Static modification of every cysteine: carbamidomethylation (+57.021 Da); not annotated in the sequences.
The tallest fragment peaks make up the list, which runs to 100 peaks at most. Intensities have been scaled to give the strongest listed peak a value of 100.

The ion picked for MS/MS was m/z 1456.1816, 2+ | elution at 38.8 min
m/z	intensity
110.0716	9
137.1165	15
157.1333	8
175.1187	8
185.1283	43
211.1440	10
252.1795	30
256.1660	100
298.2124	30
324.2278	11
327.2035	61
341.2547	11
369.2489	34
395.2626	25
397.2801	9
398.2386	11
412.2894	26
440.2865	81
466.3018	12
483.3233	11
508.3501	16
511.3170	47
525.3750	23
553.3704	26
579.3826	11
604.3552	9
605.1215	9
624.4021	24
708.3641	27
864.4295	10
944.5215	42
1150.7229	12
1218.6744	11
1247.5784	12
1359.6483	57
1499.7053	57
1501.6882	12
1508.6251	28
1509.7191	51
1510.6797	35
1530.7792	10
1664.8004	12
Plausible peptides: {"LAALALASSENSSSTPEECEEMSEK[Label:13C(6)15N(2)]PK[Label:13C(6)15N(2)]": "90%"}
PTMs: a heavy SILAC label on K25 and a heavy SILAC label on K27
Mass error: +1.4 ppm
Share of listed intensity explained: 47%
Bond coverage: 7 of 26
Order not shown by the fragments: L1-A2, S8-K25, P26-K27
Assignments:
- 252.1795: y2
- 185.1283: b2
- 256.1660: b3
- 369.2489: b4
- 440.2865: b5
- 553.3704: b6
- 624.4021: b7
- 137.1165: y1-H2O
- 157.1333: a2
- 341.2547: a4
- 412.2894: a5
- 525.3750: a6
- 298.2124: int(LAL)
- 327.2035: int(AALA)

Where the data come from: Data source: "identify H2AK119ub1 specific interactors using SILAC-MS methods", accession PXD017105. This sample is of Homo sapiens origin. Experimental condition: strain: HEK293T; material: nuclear extract pull-down; extract: mononucleosome pull-down, in-gel digest; bait: H2AK119ub1 mononucleosome and unmodified H2A mononucleosome mixed. Cleavage enzyme: trypsin. Precursors were fragmented using HCD; instrument: Q Exactive.